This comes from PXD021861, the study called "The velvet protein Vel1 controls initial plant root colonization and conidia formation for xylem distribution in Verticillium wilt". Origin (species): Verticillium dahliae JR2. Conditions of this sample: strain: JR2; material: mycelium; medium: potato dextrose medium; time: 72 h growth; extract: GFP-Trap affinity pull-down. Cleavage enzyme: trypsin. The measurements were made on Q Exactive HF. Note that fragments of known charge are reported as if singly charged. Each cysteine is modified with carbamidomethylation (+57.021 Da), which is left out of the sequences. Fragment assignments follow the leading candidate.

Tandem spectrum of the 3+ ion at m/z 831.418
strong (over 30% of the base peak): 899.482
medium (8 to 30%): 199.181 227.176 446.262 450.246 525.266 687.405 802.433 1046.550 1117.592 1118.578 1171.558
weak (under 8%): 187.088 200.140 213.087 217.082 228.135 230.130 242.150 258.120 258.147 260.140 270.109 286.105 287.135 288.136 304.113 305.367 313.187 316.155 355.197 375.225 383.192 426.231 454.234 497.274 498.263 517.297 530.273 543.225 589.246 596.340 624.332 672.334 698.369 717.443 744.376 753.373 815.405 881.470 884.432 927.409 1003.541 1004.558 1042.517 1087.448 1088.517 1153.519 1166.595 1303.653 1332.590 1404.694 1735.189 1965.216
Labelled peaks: 375.225 = y3, 446.262 = y4, 517.297 = y5, 687.405 = y7, 802.433 = y8, 899.482 = y9, 450.246 = y9^2+, 1046.550 = y10, 1117.592 = y11, 1303.653 = y12, 1404.694 = y13, 227.176 = b2, 530.273 = b5, 744.376 = b7, 815.405 = b8, 1088.517 = b10, 258.147 = y2-18, 881.470 = y9-18, 884.432 = b9-18, 1171.558 = b11-18, 199.181 = a2, 213.087 = int PD, 217.082 = int TD, 242.150 = int GLA, 260.140 = int WT-28, 270.109 = int PDG, 286.105 = int STD-18, 288.136 = int WT, 304.113 = int STD, 313.187 = int GLAA, 383.192 = int PDGL, 525.266 = int PDGLAA
Peptide: ILSTDVDASWTWAFPDGLAAVEK
Match probability: 99%
Mods: none; Matched intensity: 78%; Order not shown by the fragments: S3-D5, V6-D7, S9-W10, G17-L18, V21-K23